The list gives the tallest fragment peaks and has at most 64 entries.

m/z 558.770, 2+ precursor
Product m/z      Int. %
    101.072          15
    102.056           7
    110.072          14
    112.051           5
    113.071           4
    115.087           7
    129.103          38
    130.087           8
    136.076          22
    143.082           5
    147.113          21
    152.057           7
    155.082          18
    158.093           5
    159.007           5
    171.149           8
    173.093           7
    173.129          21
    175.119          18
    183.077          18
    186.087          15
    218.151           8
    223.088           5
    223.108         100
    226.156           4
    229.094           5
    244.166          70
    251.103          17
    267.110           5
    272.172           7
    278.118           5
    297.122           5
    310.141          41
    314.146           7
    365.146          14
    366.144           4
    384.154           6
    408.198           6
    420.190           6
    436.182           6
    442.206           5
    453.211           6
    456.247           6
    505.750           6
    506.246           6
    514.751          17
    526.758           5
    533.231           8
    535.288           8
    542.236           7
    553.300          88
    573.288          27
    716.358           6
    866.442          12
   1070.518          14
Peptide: SYNAQPPDPK
Posterior probability: 0.99
Other contenders: none in contention
Modifications: none
Chemical formula: C49H73N13O17
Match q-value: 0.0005
Species: Drosophila melanogaster
Measured neutral mass: 1115.525 Da
Residues whose order the peaks leave open: S1-Y2, P7-D8
Fragment ions: [(101.072, "Q immonium"), (129.103, "y1-H2O"), (130.087, "y1-NH3"), (136.076, "Y immonium"), (147.113, "y1"), (158.093, "NA-CO internal"), (186.087, "NA internal"), (223.108, "a2"), (226.156, "y2-H2O"), (244.166, "y2"), (251.103, "b2"), (310.141, "PPD internal"), (314.146, "NAQ internal"), (365.146, "b3"), (436.182, "b4"), (456.247, "y4"), (506.246, "y9-H2O^2+"), (535.288, "y5-H2O"), (553.300, "y5"), (866.442, "y8")]

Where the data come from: The sample comes from Drosophila melanogaster. Proteolysis was carried out with trypsin. MS instrument: Q Exactive | fragmentation: HCD.